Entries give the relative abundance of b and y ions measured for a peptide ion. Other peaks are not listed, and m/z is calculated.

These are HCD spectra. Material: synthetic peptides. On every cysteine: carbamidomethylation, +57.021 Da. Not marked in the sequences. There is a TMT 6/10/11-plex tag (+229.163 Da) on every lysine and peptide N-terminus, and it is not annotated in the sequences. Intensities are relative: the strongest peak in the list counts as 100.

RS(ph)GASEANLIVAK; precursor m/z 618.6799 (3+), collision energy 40
(193.639,2.0) "b1(2+)"
(277.138,5.0) "b2(2+)"
(305.649,3.0) "b3(2+)"
(341.168,8.0) "b4(2+)"
(376.276,58.0) "y1"
(384.684,6.0) "b5(2+)"
(386.271,5.0) "b1"
(447.313,100.0) "y2"
(449.205,19.0) "b6(2+)"
(484.724,18.0) "b7(2+)"
(541.745,79.0) "b8(2+)"
(546.381,84.0) "y3"
(598.287,12.0) "b9(2+)"
(659.465,24.0) "y4"
(681.328,2.0) "b4"
(772.549,3.0) "y5"
(886.592,1.0) "y6"
(897.403,1.0) "b6"
(968.440,1.0) "b7"
(1082.483,4.0) "b8"
(1195.567,2.0) "b9"

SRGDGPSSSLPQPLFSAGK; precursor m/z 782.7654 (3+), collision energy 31
(323.180,19.5) "b4(2+)"
(369.721,1.3) "y5(2+)"
(376.276,6.5) "y1"
(433.297,22.1) "y2"
(474.789,36.4) "y7(2+)"
(487.249,2.6) "b8(2+)"
(504.334,19.5) "y3"
(530.765,20.8) "b9(2+)"
(587.307,59.7) "b10(2+)"
(591.366,49.3) "y4"
(635.833,16.9) "b11(2+)"
(643.887,2.6) "y10(2+)"
(645.352,13.0) "b4"
(699.862,100.0) "b12(2+)"
(738.435,48.0) "y5"
(748.389,11.7) "b13(2+)"
(774.435,2.6) "y13(2+)"
(804.931,39.0) "b14(2+)"
(851.519,11.7) "y6"
(878.465,23.4) "b15(2+)"
(921.981,9.1) "b16(2+)"
(948.572,90.9) "y7"
(957.500,5.2) "b17(2+)"
(973.490,1.3) "b8"
(986.010,1.3) "b18(2+)"
(1060.522,7.8) "b9"
(1076.630,6.5) "y8"
(1398.718,27.3) "b12"
(1701.937,3.9) "y15"

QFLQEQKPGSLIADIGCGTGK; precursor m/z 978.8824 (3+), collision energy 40
(120.081,7.0) "imm(F)"
(358.229,100.0) "b1"
(376.276,46.0) "y1"
(433.297,49.0) "y2"
(505.297,79.0) "b2"
(534.345,20.0) "y3"
(591.366,40.0) "y4"
(618.381,55.0) "b3"
(680.903,48.0) "b7(2+)"
(729.429,5.0) "b8(2+)"
(746.440,46.0) "b4"
(751.397,32.0) "y5"
(757.940,16.0) "b9(2+)"
(801.456,39.0) "b10(2+)"
(808.418,90.0) "y6"
(857.998,25.0) "b11(2+)"
(875.482,51.0) "b5"
(914.540,18.0) "b12(2+)"
(921.503,78.0) "y7"
(950.059,6.0) "b13(2+)"
(966.553,8.0) "y15(2+)"
(1003.541,52.0) "b6"
(1007.572,35.0) "b14(2+)"
(1030.582,4.0) "y16(2+)"
(1036.529,35.0) "y8"
(1092.625,2.0) "b16(2+)"
(1095.104,3.0) "y17(2+)"
(1107.567,49.0) "y9"
(1220.651,19.0) "y10"
(1289.209,4.0) "y20(2+)"
(1360.799,13.0) "b7"
(1420.767,4.0) "y12"
(1477.788,4.0) "y13"
(1574.841,26.0) "y14"

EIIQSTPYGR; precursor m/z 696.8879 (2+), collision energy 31
(175.119,39.0) "y1"
(232.140,7.0) "y2"
(359.213,100.0) "b1"
(395.204,3.0) "y3"
(472.297,81.0) "b2"
(492.257,39.0) "y4"
(585.381,75.0) "b3"
(593.304,17.0) "y5"
(680.336,43.0) "y6"
(713.440,61.0) "b4"
(800.472,44.0) "b5"
(808.395,55.0) "y7"
(901.519,73.0) "b6"
(921.479,70.0) "y8"
(1034.563,76.0) "y9"
(1161.635,12.0) "b8"
(1218.657,20.0) "b9"

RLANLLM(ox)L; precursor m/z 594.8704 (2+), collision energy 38
(132.102,7.0) "y1"
(279.137,23.0) "y2"
(342.721,29.0) "b4(2+)"
(386.271,11.0) "b1"
(392.221,3.0) "y3"
(399.263,71.0) "b5(2+)"
(455.805,100.0) "b6(2+)"
(529.323,27.0) "b7(2+)"
(570.393,3.0) "b3"
(684.435,16.0) "b4"
(797.519,28.0) "b5"
(910.604,23.0) "b6"

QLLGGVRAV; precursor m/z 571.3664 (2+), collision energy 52
(118.086,8.0) "y1"
(189.123,8.0) "y2"
(345.224,8.0) "y3"
(358.229,100.0) "b1"
(471.313,52.0) "b2"
(501.314,3.0) "y5"
(558.336,6.0) "y6"
(584.397,12.0) "b3"
(641.418,16.0) "b4"
(671.420,5.0) "y7"
(698.440,21.0) "b5"
(784.504,3.0) "y8"
(797.508,3.0) "b6"